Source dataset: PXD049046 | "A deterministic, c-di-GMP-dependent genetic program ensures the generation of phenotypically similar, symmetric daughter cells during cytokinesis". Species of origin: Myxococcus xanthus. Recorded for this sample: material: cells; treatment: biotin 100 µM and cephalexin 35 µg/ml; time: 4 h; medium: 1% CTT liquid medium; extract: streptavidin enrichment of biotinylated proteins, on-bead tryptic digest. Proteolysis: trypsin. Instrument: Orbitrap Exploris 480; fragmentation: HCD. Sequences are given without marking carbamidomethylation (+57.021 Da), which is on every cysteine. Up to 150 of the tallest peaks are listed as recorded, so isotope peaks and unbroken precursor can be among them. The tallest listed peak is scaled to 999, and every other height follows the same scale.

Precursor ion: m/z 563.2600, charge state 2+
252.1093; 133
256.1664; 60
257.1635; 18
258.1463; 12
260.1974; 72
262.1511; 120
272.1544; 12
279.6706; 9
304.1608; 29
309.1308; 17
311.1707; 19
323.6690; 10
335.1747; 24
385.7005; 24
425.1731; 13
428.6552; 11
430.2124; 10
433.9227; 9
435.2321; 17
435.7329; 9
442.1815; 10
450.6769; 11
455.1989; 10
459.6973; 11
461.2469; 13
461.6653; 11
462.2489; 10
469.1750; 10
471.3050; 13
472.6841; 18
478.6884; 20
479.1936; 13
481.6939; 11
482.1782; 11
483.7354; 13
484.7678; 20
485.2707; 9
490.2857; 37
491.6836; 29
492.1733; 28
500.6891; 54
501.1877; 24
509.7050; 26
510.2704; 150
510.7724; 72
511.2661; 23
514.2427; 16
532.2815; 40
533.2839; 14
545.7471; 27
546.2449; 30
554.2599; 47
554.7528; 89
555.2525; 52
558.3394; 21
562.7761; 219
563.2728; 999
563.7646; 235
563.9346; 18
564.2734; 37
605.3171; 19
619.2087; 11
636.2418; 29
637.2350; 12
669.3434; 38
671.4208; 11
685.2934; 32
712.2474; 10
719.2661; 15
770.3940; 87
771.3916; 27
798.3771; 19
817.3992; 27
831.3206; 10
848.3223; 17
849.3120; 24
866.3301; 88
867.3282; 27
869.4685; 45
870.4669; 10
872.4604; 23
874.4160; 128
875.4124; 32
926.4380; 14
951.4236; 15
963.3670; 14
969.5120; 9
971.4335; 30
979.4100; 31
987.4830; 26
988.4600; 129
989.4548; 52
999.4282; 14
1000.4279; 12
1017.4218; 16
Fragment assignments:
| m/z | ion |
|---|---|
| 252.1093 | b2 |
| 260.1974 | y2 |
| 309.1308 | b3 |
| 481.6939 | b9-NH3 2+ |
| 490.2857 | y4 |
| 554.2599 | parent-H2O 2+ |
| 554.7528 | parent-NH3 2+ |
| 555.2525 | parent-NH3 2+ M+1 |
| 605.3171 | y5 |
| 619.2087 | b6-NH3 |
| 636.2418 | b6 |
| 817.3992 | y7 |
| 848.3223 | b8-H2O |
| 866.3301 | b8 |
| 867.3282 | b8 M+1 |
| 874.4160 | y8 |
| 875.4124 | y8 M+1 |
| 951.4236 | a9 |
| 971.4335 | y9-NH3 |
| 979.4100 | b9 |
| 988.4600 | y9 |
| 989.4548 | y9 M+1 |
Leading candidate: HNGPDDTELK - secure
Mods: none
Precursor error: -3.9 ppm
Intensity explained: 26%
Source protein: Glycine dehydrogenase (decarboxylating) (gcvP, A0A7Y4MRW8)
Location: 15-24
Species: Myxococcus xanthus
Precursor neutral mass: 1124.505 Da
Order not fixed by the main ion series: P4-D5, T7-E8